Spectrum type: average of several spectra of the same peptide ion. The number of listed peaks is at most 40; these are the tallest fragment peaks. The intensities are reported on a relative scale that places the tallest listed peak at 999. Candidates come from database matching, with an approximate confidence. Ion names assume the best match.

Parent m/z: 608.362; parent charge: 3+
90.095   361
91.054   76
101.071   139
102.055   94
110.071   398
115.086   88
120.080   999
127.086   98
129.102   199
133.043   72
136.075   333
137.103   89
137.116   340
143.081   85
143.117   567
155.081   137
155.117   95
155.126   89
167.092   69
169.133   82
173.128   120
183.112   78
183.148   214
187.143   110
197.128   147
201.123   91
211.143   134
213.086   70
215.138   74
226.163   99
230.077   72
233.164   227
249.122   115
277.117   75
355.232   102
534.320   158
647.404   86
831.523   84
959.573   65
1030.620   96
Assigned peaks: 155.126 (y1 +K(+8)) | 226.163 (y2 +A) | 534.320 (y5 +GK(+8)D) | 647.404 (y6 +I) | 831.523 (y8 +AL) | 1030.620 (y10 +AQ) | 137.116 (y1-H2O) | 143.117 (a2) | 101.071 (imm(Q))
First choice: AVAAVNGPIAQALIGK(+8)DAK(+8) - 90%
Modified residues: a heavy SILAC label on K16 and a heavy SILAC label on K19 | Chemical formula: C68[13C]12H139N19[15N]4O24 | Matched intensity: 25% | Taxon: Escherichia coli | Stretches of unproven order: A1-I9, A10-Q11, A12-L13, G15-D17

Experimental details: Sample source (organism): Escherichia coli. Fragmentation mode: HCD.